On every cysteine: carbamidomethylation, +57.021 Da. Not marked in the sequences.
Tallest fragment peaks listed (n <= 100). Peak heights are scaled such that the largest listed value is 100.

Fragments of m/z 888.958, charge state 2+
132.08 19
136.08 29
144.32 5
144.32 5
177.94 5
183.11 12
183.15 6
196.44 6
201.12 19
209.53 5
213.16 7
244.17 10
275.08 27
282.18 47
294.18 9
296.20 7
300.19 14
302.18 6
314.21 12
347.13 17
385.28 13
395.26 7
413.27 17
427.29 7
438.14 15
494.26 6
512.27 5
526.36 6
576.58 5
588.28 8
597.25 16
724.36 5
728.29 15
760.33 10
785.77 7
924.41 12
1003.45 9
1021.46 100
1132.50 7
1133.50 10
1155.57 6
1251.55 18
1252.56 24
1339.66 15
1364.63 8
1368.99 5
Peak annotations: 597.25 [y5+], 728.29 [y6+ +M], 924.41 [y8+ +PV], 1021.46 [y9+ +P], 1251.55 [y11+ +TE], 1364.63 [y12+ +I], 201.12 [b2+ +VT], 300.19 [b3+ +V], 413.27 [b4+ +L], 526.36 [b5+ +I], 1003.45 [y9-H2O+], 1132.50 [y10-H2O+], 183.11 [b2-H2O+], 282.18 [b3-H2O+], 395.26 [b4-H2O+], 385.28 [a4+], 213.16 [internal VL], 294.18 [internal PPV], 296.20 [internal TVL-H2O], 314.21 [internal TVL], 427.29 [internal TVLI], 588.28 [internal PPVMY], 136.08 [Imm-Y], 1252.56 [y11+ M+1]
Possible sequences: {"VTVLITEPPVMYGDDK": 0.99}
Modifications: none
Formula: C80H129N17O26S
Monoisotopic mass: 1775.9015 Da
Explained intensity: 68%
Backbone bonds with an ion: 8 of 15
Protein: Kallikrein-15-like (LOC115589334, A0A671VXU5)
Protein positions: 87-102
Taxon: Sparus aurata
Order taken from the database: V1-T2, T6-E7, P9-V10, Y12-K16

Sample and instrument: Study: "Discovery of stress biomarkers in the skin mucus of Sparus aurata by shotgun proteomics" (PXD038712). Taxon: Sparus aurata. Sample details: material: skin mucus; treatment: hypoxia. The protease here was trypsin. What were the spectra measured on? Q Exactive.